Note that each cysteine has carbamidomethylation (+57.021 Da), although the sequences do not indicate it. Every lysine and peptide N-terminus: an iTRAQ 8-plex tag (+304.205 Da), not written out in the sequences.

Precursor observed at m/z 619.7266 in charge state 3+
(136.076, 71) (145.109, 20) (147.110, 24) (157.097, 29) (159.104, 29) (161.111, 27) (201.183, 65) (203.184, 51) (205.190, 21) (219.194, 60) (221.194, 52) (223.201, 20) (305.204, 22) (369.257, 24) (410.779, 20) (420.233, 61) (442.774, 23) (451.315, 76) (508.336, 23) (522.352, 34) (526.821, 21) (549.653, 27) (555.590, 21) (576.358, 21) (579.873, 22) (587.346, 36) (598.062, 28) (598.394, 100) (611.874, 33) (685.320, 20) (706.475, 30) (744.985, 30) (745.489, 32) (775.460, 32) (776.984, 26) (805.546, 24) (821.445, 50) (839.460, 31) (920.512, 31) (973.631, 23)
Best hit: KM[+15.9949]PAVALAK
P(correct): 99%
Alternative assignments: nothing close
Elemental formula: C63[13C]21H149N20[15N]3O20S; Theoretical neutral mass: 1856.1686 Da; Error: -5.7 ppm; Neutral mass: 1856.158 Da; Stretches of unproven order: P3-A4
What each peak is: 369.257 [b(1)++]; 442.774 [b(2)++]; 451.315 [y(1)]; 522.352 [y(2)]; 526.821 [b(4)++]; 576.358 [b(5)++]; 598.394 [p-CH4SO+++]; 611.874 [b(6)++]; 706.475 [y(4)]; 805.546 [y(5)]; 973.631 [y(7)]

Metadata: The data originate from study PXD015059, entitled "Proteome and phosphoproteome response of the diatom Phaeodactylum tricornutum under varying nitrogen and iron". This sample is of Phaeodactylum tricornutum origin. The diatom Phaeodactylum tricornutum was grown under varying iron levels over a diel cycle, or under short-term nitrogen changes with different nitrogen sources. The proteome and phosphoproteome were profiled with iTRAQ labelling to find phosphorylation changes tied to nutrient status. Recorded for this sample: material: cells; fraction: fraction 1. Spectra were acquired on LTQ Orbitrap Velos.